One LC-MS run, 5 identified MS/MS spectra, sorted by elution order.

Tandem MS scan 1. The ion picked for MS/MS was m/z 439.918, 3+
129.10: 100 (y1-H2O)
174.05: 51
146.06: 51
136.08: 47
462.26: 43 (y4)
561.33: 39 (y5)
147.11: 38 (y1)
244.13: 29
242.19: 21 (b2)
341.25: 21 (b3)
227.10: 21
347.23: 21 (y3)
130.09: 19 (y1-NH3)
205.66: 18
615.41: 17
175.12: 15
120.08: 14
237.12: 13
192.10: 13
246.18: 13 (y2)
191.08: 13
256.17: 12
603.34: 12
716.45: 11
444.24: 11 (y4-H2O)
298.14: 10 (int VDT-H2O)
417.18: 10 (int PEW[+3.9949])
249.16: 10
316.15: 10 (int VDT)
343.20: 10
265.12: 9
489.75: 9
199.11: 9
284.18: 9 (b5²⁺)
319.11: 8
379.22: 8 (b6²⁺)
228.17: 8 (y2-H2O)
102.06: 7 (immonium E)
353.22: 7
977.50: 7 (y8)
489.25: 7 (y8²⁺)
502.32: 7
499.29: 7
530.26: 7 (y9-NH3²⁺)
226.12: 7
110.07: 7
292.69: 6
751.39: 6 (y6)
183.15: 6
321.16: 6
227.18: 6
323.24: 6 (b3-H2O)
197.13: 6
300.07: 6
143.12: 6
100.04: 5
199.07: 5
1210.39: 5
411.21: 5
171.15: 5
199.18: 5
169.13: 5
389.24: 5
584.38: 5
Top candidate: LKVPEW[+3.9949]VDTVK
Match probability: 90%

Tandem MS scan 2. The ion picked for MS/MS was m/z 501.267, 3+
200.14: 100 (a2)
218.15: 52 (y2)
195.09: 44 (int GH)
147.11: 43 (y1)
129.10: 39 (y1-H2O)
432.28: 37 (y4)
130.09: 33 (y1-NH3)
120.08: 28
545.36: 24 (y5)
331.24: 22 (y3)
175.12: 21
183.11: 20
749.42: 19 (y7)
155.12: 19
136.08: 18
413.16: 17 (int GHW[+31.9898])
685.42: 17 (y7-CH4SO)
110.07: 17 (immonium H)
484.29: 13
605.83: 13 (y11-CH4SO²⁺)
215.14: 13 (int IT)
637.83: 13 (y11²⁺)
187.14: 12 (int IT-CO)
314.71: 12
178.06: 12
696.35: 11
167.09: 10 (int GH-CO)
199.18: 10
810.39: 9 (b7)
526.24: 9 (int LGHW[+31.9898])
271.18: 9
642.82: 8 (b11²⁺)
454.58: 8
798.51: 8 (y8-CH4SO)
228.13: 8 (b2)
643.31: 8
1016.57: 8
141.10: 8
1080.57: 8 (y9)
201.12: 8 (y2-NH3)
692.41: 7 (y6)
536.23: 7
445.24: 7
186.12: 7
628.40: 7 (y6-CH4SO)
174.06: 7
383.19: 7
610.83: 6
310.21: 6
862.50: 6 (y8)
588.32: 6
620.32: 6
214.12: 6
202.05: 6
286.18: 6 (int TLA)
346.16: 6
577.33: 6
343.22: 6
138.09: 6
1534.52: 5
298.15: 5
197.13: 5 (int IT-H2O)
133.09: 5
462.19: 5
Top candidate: NLGHW[+31.9898]LGM[+15.9949]ITLAK
Match probability: 90%

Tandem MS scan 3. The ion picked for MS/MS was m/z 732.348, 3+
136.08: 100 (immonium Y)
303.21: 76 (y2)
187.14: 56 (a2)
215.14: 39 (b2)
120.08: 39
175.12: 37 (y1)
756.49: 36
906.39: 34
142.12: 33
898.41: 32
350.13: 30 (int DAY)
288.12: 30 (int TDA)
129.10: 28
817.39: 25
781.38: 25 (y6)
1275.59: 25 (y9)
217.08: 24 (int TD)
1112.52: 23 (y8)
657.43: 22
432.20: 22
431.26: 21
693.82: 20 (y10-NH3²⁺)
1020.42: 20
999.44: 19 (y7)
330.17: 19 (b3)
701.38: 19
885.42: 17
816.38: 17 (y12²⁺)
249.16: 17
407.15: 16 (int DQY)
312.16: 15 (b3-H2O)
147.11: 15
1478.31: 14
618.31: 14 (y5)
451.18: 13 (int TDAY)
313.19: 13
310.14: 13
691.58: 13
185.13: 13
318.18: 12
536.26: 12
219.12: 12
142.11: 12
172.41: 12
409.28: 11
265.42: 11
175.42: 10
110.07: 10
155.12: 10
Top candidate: ITDAYLDQYLW[+31.9898]YEADKR
Match probability: 90%

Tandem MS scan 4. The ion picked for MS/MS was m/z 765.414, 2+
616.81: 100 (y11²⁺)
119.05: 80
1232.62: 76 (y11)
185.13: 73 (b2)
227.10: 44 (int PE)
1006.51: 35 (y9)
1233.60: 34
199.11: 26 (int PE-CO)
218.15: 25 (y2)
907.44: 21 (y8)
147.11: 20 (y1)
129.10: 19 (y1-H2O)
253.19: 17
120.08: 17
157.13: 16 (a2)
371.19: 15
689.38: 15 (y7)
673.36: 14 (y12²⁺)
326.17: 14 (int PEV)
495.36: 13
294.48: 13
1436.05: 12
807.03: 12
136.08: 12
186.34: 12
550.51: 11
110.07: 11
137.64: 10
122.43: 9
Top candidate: LAIPEVW[+31.9898]ASLAEAK
Match probability: 90%

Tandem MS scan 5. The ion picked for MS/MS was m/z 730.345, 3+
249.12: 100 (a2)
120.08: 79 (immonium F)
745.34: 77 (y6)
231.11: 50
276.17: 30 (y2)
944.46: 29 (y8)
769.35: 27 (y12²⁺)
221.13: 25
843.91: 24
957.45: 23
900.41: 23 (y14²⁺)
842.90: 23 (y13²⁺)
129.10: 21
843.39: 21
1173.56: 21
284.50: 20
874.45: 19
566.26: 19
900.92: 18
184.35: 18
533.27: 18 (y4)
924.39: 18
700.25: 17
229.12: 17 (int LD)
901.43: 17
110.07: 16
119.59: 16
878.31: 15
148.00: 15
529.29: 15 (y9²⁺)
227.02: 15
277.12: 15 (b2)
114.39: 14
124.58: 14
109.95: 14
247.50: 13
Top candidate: EFLDFFW[+31.9898]DIAKPDQETR
Match probability: 85%
Lower-ranked matches: other [15%]

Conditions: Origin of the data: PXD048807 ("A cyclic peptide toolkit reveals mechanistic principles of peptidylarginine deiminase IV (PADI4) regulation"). Sample from Mus musculus. Experimental condition: strain: E14 mouse embryonic stem cells; material: cell lysate; genotype: stable expression of human PADI4; extract: cyclic peptide pull-down. The peptides come from proteins digested with trypsin. The instrument in this experiment was Q Exactive; ions were fragmented by HCD.